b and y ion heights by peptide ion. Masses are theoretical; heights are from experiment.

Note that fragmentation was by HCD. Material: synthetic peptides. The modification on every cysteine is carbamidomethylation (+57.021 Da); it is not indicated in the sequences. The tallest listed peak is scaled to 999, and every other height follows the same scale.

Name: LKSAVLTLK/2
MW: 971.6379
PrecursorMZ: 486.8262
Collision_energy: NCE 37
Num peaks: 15
147.113 709 y1
242.186 380 b2
260.197 460 y2
329.218 70 b3
361.245 669 y3
400.255 40 b4
430.284 140 y8^2
474.329 360 y4
499.324 90 b5
573.397 170 y5
612.408 40 b6
644.434 170 y6
713.456 200 b7
731.466 999 y7
859.561 120 y8

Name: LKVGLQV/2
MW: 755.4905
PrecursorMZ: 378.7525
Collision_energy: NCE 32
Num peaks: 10
118.086 964 y1
242.186 999 b2
246.145 360 y2
341.255 221 b3
359.229 81 y3
398.276 651 b4
511.360 279 b5
515.319 105 y5
639.419 139 b6
643.414 662 y6

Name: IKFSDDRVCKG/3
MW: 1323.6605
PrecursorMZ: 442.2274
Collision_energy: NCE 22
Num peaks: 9
242.186 70 b2
310.171 20 y5^2
367.684 240 y6^2
389.255 10 b3
468.714 70 y8^2
542.248 999 y9^2
561.274 20 b9^2
591.314 80 b5
606.296 280 y10^2

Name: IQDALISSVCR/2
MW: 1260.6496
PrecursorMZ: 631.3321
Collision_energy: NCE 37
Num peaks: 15
175.119 390 y1
242.150 380 b2
335.150 90 y2
357.177 370 b3
428.214 230 b4
434.218 60 y3
521.250 190 y4
541.298 50 b5
608.282 929 y5
721.366 819 y6
741.414 40 b7
834.450 440 y7
905.487 460 y8
1020.514 999 y9
1148.573 70 y10

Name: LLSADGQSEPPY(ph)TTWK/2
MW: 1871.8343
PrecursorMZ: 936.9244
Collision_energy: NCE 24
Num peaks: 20
147.113 20 y1
227.175 60 b2
314.207 30 b3
333.192 30 y2
434.240 40 y3
500.271 70 b5
535.287 60 y4
685.352 60 b7
772.384 40 b8
780.324 20 y13^2
823.840 60 y14^2
875.370 50 y6
901.426 180 b9
972.423 999 y7
998.479 10 b10
1101.465 50 y8
1188.497 180 y9
1373.577 70 y11
1488.604 40 y12
1646.673 20 y14

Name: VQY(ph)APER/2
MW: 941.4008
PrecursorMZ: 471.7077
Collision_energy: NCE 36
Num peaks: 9
175.119 529 y1
228.134 190 b2
304.162 80 y2
401.214 689 y3
422.173 40 y6^2
471.164 80 b3
472.251 490 y4
715.281 999 y5
843.340 90 y6

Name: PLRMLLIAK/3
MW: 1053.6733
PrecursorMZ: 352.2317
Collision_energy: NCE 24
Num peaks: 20
147.113 300 y1
166.121 20 y3^2
184.126 50 b3^2
211.144 20 b2
218.150 260 y2
222.663 30 y4^2
249.646 100 b4^2
306.189 230 b5^2
331.234 240 y3
362.731 220 b6^2
367.245 50 b3
419.273 80 b7^2
422.775 180 y7^2
444.318 180 y4
479.318 999 y8^2
498.286 60 b4
557.402 30 y5
611.370 290 b5
724.454 569 b6
837.538 140 b7

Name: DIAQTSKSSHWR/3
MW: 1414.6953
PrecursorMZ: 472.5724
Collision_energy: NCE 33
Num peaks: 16
175.119 140 y1
229.118 270 b2
249.632 30 y3^2
300.155 30 b3
361.198 170 y2
400.712 90 y6^2
444.228 120 y7^2
494.752 340 y8^2
498.257 140 y3
558.781 140 y9^2
585.289 360 y4
594.299 999 y10^2
672.321 559 y5
800.416 170 y6
887.448 280 y7
988.496 340 y8